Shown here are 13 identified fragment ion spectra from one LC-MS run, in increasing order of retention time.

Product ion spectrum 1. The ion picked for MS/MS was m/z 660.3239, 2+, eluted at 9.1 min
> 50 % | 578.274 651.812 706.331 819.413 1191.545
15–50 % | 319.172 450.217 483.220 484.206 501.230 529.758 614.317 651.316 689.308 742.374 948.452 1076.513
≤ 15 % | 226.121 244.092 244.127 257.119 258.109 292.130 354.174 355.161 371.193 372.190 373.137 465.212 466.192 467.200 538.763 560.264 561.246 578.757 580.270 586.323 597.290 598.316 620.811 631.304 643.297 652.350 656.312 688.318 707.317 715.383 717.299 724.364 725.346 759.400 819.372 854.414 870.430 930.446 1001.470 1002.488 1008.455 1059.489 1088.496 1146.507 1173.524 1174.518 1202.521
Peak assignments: 319.172 y3+, 450.217 y4+, 578.274 y5+, 706.331 y6+, 819.413 y7+, 948.452 y8+, 1076.513 y9+, 538.763 y9++, 1191.545 y10+, 244.127 b2+, 372.190 b3+, 501.230 b4+, 614.317 b5+, 742.374 b6+, 870.430 b7+, 1001.470 b8+, 1088.496 b9+, 560.264 y5-H2O+, 561.246 y5-NH3+, 688.318 y6-H2O+, 689.308 y6-NH3+, 930.446 y8-H2O+, 1059.489 y9-NH3+, 529.758 y9-H2O++, 1173.524 y10-H2O+, 1174.518 y10-NH3+, 226.121 b2-H2O+, 354.174 b3-H2O+, 355.161 b3-NH3+, 483.220 b4-H2O+, 484.206 b4-NH3+, 597.290 b5-NH3+, 724.364 b6-H2O+, 725.346 b6-NH3+, 586.323 a5+, 651.316 p-H2O++, 651.812 p-NH3++, 244.092 DQ internal, 258.109 QE internal, 371.193 QEI internal, 373.137 DQE internal
Best candidate: KDQEIQQMSGR, probability 99%
Mods: none
Chemical formula: C52H90N18O20S

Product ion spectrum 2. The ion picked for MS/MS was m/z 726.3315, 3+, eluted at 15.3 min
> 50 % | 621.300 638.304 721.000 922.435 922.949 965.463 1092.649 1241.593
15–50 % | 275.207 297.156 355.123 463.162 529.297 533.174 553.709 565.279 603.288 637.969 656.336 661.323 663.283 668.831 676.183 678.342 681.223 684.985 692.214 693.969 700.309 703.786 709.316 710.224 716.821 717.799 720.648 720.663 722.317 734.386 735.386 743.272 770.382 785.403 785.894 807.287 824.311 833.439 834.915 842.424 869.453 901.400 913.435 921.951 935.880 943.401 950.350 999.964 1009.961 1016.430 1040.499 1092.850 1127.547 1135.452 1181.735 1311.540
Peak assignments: 275.207 y2+, 656.336 y5+, 770.382 y6+, 869.453 y7+, 1127.547 y10+, 1241.593 y11+, 621.300 y11++, 734.386 y13++, 921.951 y16++, 965.463 y17++, 710.224 b6+, 668.831 y12-H2O++, 913.435 y16-NH3++, 999.964 y18-H2O++, 692.214 b6-H2O+, 720.648 p-NH3+++, 463.162 SC[Carbamidomethyl]NT internal
Best candidate: C[Carbamidomethyl]SSC[Carbamidomethyl]NTLLNSGNVNEHDKK, probability 99%
Mods: carbamidomethylation on C1 and carbamidomethylation on C4
Chemical formula: C85H141N29O34S2

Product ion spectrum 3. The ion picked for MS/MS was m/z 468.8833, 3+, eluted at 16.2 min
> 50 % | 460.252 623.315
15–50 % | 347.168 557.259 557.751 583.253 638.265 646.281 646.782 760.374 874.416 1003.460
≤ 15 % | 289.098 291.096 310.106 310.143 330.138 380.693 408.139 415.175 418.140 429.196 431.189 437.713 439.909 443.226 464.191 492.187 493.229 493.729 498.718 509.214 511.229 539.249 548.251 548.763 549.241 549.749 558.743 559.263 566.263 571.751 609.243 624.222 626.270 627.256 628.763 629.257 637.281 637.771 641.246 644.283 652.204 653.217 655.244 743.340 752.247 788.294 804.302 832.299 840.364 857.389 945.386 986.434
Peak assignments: 347.168 y3+, 460.252 y4+, 623.315 y5+, 760.374 y6+, 380.693 y6++, 874.416 y7+, 437.713 y7++, 1003.460 y8+, 566.263 y9++, 646.281 y10++, 431.189 y10+++, 945.386 b7+, 330.138 y3-NH3+, 443.226 y4-NH3+, 743.340 y6-NH3+, 857.389 y7-NH3+, 429.196 y7-NH3++, 986.434 y8-NH3+, 493.229 y8-H2O++, 557.259 y9-H2O++, 557.751 y9-NH3++, 637.281 y10-H2O++, 637.771 y10-NH3++, 627.256 b5-H2O+, 464.191 b7-H2O++, 549.241 b9-H2O++, 289.098 C[Carbamidomethyl]Q internal, 415.175 NHY internal, 418.140 C[Carbamidomethyl]QE internal, 509.214 QENH internal
Best candidate: LC[Carbamidomethyl]QENHYLGDR, probability 99%
Mods: carbamidomethylation on C2
Chemical formula: C58H89N19O20S

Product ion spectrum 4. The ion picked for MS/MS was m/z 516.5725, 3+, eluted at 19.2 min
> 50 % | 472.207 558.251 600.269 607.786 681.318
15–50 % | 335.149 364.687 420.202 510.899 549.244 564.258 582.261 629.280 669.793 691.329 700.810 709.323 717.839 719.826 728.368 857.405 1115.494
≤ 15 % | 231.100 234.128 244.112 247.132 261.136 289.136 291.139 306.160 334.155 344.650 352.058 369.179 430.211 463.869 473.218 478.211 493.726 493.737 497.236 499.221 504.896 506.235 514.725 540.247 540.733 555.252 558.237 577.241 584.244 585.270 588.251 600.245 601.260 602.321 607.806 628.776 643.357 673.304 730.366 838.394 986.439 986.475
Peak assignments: 335.149 y2+, 472.207 y3+, 600.269 y4+, 728.368 y5+, 364.687 y5++, 857.405 y6+, 986.439 y7+, 493.726 y7++, 1115.494 y8+, 558.251 y8++, 607.786 y9++, 681.318 y10++, 334.155 b2+, 582.261 y4-H2O+, 420.202 y6-H2O++, 549.244 y8-H2O++, 673.304 b5-H2O+, 306.160 a2+, 510.899 p-NH3+++
Best candidate: WFVEEEKQHC[Carbamidomethyl]R, probability 99%
Mods: carbamidomethylation on C10
Chemical formula: C68H98N20O20S

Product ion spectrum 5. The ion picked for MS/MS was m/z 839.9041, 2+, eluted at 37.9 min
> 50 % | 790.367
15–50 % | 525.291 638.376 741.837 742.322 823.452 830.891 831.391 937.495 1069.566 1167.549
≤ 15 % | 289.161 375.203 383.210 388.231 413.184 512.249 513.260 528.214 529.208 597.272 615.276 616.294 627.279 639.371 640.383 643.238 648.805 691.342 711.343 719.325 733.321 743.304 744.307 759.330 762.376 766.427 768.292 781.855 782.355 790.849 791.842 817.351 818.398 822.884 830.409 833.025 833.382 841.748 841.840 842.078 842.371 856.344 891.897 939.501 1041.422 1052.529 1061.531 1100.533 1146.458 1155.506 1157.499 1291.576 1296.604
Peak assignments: 289.161 y2+, 388.231 y3+, 525.291 y4+, 638.376 y5+, 766.427 y6+, 823.452 y7+, 937.495 y8+, 1052.529 y9+, 1167.549 y10+, 1296.604 y11+, 648.805 y11++, 741.837 y12++, 790.367 y13++, 383.210 b3+, 512.249 b4+, 627.279 b5+, 856.344 b7+, 1041.422 b9+, 1291.576 b11+, 733.321 y12-NH3++, 781.855 y13-NH3++, 830.891 p-H2O++, 831.391 p-NH3++, 413.184 PWE internal, 643.238 PWEDD internal, 782.355 y13-NH3++ iso1
Best candidate: VPWEDDNGQIHVNR, probability 99%
Mods: none
Chemical formula: C72H107N23O24

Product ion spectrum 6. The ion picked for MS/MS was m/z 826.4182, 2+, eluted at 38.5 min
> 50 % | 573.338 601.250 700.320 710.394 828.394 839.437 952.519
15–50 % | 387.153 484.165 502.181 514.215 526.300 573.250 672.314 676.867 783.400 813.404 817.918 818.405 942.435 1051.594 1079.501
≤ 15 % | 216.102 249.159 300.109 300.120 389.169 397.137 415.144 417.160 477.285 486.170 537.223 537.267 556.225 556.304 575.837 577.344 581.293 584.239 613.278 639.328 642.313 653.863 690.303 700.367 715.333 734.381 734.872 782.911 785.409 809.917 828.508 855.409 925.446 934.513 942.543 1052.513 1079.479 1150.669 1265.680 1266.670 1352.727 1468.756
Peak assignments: 573.338 y5+, 710.394 y6+, 839.437 y7+, 952.519 y8+, 1051.594 y9+, 526.300 y9++, 1150.669 y10+, 575.837 y10++, 1265.680 y11+, 1352.727 y12+, 676.867 y12++, 734.381 y13++, 782.911 y14++, 300.120 b3+, 387.153 b4+, 502.181 b5+, 601.250 b6+, 700.320 b7+, 813.404 b8+, 942.435 b9+, 1079.501 b10+, 934.513 y8-H2O+, 484.165 b5-H2O+, 785.409 a8+, 817.918 p-NH3++, 514.215 PDSDV internal
Best candidate: SPDSDVVLEHPTISR, probability 99%
Mods: none
Chemical formula: C70H114N20O26

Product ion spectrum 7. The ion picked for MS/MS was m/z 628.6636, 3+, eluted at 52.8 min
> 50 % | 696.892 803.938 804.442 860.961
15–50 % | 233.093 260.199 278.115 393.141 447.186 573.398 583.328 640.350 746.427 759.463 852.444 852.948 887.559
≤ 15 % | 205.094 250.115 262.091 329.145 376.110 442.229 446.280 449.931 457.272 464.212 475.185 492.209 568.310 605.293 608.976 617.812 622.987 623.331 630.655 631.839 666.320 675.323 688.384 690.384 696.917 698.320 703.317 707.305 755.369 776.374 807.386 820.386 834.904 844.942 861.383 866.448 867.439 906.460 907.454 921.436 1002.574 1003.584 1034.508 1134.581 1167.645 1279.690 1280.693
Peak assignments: 260.199 y2+, 573.398 y5+, 759.463 y7+, 887.559 y8+, 583.328 y10++, 1279.690 y11+, 640.350 y11++, 696.892 y12++, 746.427 y13++, 803.938 y14++, 860.961 y15++, 278.115 b2+, 393.141 b3+, 492.209 b4+, 605.293 b5+, 631.839 y11-NH3++, 688.384 y12-NH3++, 852.444 y15-NH3++, 475.185 b4-NH3+, 464.212 a4+, 622.987 p-NH3+++, 329.145 NDV internal, 442.229 NDVL internal, 804.442 y14++ iso1, 852.948 y15-NH3++ iso1, 1280.693 y11+ iso1
Best candidate: YNDVLNYDKGETIVIK, probability 99%
Mods: none
Chemical formula: C85H134N20O28

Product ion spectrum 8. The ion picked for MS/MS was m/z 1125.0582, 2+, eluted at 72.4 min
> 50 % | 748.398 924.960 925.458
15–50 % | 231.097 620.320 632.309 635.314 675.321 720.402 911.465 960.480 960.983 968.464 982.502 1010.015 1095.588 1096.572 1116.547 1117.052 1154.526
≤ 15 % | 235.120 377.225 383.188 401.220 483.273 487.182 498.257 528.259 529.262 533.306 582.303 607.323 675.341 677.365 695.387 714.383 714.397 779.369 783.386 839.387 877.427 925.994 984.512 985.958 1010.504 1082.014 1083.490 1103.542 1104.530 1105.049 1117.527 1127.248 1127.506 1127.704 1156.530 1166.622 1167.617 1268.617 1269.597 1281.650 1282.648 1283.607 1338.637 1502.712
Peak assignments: 620.320 y5+, 783.386 y6+, 968.464 y8+, 1083.490 y9+, 1154.526 y10+, 1338.637 y12+, 924.960 y16++, 960.480 y17++, 1010.015 y18++, 231.097 b2+, 498.257 b5+, 635.314 b6+, 748.398 b7+, 911.465 b8+, 982.502 b9+, 1095.588 b10+, 1166.622 b11+, 1281.650 b12+, 383.188 b4-H2O+, 607.323 a6+, 720.402 a7+, 1116.547 p-NH3++, 235.120 PH internal, 582.303 PHLYA internal, 695.387 PHLYAI internal, 925.458 y16++ iso1, 960.983 y17++ iso1, 1117.052 p-NH3++ iso1, 1282.648 b12+ iso1
Best candidate: TEVAPHLYAIADNAYSNMLR, probability 99%
Mods: none
Chemical formula: C99H153N27O31S

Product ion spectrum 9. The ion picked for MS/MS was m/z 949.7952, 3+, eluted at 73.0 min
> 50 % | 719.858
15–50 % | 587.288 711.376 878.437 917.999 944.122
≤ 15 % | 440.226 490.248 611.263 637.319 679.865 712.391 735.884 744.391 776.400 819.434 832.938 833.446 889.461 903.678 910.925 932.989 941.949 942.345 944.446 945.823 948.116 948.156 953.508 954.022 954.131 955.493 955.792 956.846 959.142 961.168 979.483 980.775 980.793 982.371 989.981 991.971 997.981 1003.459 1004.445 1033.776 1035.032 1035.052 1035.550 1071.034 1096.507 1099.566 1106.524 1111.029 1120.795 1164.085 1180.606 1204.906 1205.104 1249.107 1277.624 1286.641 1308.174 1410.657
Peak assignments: 587.288 y10++, 719.858 y13++, 776.400 y14++, 832.938 y15++, 917.999 y17++, 953.508 y18++, 1035.052 y19++, 1099.566 y20++, 1164.085 y21++, 942.345 b7+, 944.122 p-NH3+++, 1035.550 y19++ iso1
Best candidate: YNENEEYAGLIIPPAPPRPDFDSSR, probability 90%
Mods: none
Chemical formula: C127H187N33O42

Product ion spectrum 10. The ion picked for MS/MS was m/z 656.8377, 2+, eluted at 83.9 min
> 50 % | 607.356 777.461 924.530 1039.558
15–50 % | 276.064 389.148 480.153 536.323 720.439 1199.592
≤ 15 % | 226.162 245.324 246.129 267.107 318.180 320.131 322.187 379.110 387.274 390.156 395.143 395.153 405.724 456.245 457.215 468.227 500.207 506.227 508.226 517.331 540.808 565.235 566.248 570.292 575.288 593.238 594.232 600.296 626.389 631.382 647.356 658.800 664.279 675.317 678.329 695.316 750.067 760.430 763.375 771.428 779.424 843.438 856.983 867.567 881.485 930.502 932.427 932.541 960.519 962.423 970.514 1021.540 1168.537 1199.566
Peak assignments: 322.187 y2+, 536.323 y4+, 607.356 y5+, 720.439 y6+, 777.461 y7+, 924.530 y8+, 1039.558 y9+, 1199.592 y10+, 600.296 y10++, 389.148 b3+, 593.238 b5+, 760.430 y7-NH3+, 1021.540 y9-H2O+, 246.129 a2+, 276.064 C[Carbamidomethyl]D internal, 318.180 FGL internal, 480.153 C[Carbamidomethyl]DFG internal
Best candidate: IC[Carbamidomethyl]DFGLATLFR, probability 99%
Mods: carbamidomethylation on C2
Chemical formula: C60H93N15O16S

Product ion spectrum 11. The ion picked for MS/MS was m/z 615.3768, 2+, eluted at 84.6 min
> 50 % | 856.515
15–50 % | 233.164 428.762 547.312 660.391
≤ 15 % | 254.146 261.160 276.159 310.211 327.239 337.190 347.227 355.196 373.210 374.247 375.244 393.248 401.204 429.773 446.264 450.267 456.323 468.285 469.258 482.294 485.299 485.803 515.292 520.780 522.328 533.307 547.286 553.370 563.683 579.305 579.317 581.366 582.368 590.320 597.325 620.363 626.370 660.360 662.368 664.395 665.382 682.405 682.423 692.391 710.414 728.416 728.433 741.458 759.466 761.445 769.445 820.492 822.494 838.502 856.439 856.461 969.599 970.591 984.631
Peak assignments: 276.159 y2+, 446.264 y4+, 547.312 y5+, 660.391 y6+, 759.466 y7+, 856.515 y8+, 428.762 y8++, 969.599 y9+, 485.299 y9++, 261.160 b2+, 374.247 b3+, 741.458 y7-H2O+, 838.502 y8-H2O+, 233.164 a2+, 310.211 IPV internal, 401.204 TGLE internal, 468.285 PVLTG internal, 581.366 PVLTGL internal
Best candidate: FLIPVLTGLEK, probability 99%
Mods: none
Chemical formula: C60H100N12O15

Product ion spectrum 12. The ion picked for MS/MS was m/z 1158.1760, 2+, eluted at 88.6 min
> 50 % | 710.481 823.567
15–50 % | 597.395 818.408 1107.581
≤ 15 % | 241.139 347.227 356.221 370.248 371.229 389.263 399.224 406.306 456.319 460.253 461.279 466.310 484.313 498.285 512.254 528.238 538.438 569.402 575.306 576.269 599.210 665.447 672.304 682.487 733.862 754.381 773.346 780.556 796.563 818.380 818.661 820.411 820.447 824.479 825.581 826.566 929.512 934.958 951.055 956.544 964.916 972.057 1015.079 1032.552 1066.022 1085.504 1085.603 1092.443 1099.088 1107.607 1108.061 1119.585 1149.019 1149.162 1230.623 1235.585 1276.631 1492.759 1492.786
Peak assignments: 1032.552 y9+, 1119.585 y10+, 1492.759 y13+, 371.229 b3+, 484.313 b4+, 597.395 b5+, 710.481 b6+, 823.567 b7+, 466.310 b4-H2O+, 456.319 a4+, 569.402 a5+, 682.487 a6+, 1149.162 p-H2O++, 356.221 ELI internal
Best candidate: IKELIILPIYSVLPSDM[Oxidation]QVK, probability 90%
Mods: oxidation on M17
Chemical formula: C108H183N23O30S

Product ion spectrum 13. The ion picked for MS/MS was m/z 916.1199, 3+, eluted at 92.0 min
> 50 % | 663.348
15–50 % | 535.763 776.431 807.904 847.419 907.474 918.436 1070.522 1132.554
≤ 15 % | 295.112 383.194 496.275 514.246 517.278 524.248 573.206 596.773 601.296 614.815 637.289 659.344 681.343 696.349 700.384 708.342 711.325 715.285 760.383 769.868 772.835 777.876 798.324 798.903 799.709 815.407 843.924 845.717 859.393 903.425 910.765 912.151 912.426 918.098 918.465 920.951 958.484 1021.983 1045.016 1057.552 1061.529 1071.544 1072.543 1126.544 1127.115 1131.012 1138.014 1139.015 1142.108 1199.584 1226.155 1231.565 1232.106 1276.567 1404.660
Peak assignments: 663.348 y5+, 776.431 y6+, 907.474 y7+, 1070.522 y8+, 535.763 y8++, 1404.660 y11+, 807.904 y13++, 383.194 b4+, 496.275 b5+, 659.344 b6+, 760.383 b7+, 1061.529 b10+, 1132.554 b11+, 798.903 y13-H2O++, 295.112 YM internal
Best candidate: DGIPIYTTEAAPINGYYMIPVYER, probability 90%
Mods: none
Chemical formula: C127H188N28O38S

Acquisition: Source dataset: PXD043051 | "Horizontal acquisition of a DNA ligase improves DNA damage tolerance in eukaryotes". The sample material stems from Adineta vaga. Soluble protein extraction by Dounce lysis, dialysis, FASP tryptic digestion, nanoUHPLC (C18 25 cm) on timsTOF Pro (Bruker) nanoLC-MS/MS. Sample conditions: material: whole animal soluble protein extract. Protease: trypsin. Acquired on timsTOF Pro.